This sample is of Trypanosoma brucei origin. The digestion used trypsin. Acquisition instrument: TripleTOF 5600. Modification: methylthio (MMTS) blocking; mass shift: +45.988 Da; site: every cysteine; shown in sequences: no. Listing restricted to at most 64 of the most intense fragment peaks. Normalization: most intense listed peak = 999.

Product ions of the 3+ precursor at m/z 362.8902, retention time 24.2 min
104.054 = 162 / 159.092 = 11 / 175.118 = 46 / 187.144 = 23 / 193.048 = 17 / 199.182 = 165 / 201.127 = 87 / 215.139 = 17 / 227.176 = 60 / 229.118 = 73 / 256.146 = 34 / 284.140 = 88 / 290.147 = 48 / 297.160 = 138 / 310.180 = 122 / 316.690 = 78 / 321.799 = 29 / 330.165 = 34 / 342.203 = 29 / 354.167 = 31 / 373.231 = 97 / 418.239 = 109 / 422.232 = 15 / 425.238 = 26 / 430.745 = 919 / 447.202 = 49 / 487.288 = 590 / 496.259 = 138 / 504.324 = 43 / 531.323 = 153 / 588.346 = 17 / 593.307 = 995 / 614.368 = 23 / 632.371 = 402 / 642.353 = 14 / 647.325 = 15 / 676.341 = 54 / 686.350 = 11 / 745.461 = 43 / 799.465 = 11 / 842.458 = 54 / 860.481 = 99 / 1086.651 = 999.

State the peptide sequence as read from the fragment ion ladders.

A neutral mass of 1085.649 Da follows from the precursor at m/z 362.8902 with charge 3+.

y ladder (C-terminus first), start = water + proton (19.018):
y1 175.118: +156.100 = R
y2 290.147: +115.029 = D
y3 418.239: +128.092 = K
y4 531.323: +113.084 = L/I
y5 632.371: +101.048 = T
y6 745.461: +113.090 = L/I
y7 860.481: +115.020 = D
From the last y ion to the intact peptide (MH+): 226.18 = tentatively L/I + L/I

b ladder, read from the N-terminal end, beginning with a proton (1.007):
b2 227.176: +226.169 = tentatively L/I + L/I
b3 342.203: +115.027 = D

These singly charged ions give only part of the sequence: [gap 226.169]DLTLKDR. Each L may be isoleucine.

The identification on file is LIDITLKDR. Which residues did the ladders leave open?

226.169: LI, 226.168 by calculation
The peptide's calculated mass is 1085.644 Da.

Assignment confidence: almost certain
Matched peaks: y1 175.118 | internal IT-CO 187.144 | a2 199.182 | internal ID-CO 201.127 | internal IT 215.139 | b2 227.176 | internal ID 229.118 | y2 290.147 | y5++ 316.690 | internal DIT 330.165 | b3 342.203 | y6++ 373.231 | y3 418.239 | y7-NH3++ 422.232 | y7++ 430.745 | y8++ 487.288 | y4 531.323 | y5-H2O 614.368 | y5 632.371 | y6 745.461 | y7 860.481 | precursor 1086.651